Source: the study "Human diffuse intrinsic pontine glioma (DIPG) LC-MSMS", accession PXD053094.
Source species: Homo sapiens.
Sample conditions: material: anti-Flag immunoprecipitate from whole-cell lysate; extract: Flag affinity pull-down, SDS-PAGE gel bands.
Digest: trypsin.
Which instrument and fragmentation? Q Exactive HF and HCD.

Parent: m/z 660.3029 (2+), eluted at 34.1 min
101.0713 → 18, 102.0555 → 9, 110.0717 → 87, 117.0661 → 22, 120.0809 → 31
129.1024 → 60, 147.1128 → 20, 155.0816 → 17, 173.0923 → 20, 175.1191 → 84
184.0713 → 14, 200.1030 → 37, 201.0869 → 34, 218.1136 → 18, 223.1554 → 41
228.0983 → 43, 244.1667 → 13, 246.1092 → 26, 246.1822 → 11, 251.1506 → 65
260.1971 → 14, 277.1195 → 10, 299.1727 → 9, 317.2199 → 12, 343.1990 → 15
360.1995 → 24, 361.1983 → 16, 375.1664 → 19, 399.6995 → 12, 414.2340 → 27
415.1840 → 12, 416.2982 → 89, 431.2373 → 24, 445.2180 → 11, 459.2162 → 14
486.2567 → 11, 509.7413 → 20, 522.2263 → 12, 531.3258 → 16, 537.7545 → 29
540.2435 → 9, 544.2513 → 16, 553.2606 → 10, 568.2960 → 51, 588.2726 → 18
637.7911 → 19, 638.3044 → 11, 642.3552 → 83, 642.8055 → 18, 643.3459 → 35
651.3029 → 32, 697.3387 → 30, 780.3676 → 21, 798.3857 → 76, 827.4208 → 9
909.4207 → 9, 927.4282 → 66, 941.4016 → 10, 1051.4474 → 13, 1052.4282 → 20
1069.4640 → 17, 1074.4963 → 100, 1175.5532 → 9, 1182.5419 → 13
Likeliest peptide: (+57.02)-STFETEHAGQR (high, 85%)
Mods: carbamidomethylation on the N-terminus
Elemental formula: C54H82N18O21
Calculated mass: 1318.5902 Da
Matched intensity: 48%
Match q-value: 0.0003
Organism: Homo sapiens
Observed mass: 1318.591 Da
Residues the ladder does not order: G9-Q10
Marked peaks:
101.0713,imm Q
102.0555,imm E
110.0717,imm H
117.0661,a1
120.0809,imm F
175.1191,y1
218.1136,a2
228.0983,b2-18
246.1092,b2
277.1195,int. FE
360.1995,y3
375.1664,b3-18
399.6995,y7^2
431.2373,y4
537.7545,y9^2
568.2960,y5
588.2726,y10^2
651.3029,precursor-18^2
697.3387,y6
798.3857,y7
909.4207,y8-18
927.4282,y8
1074.4963,y9
1175.5532,y10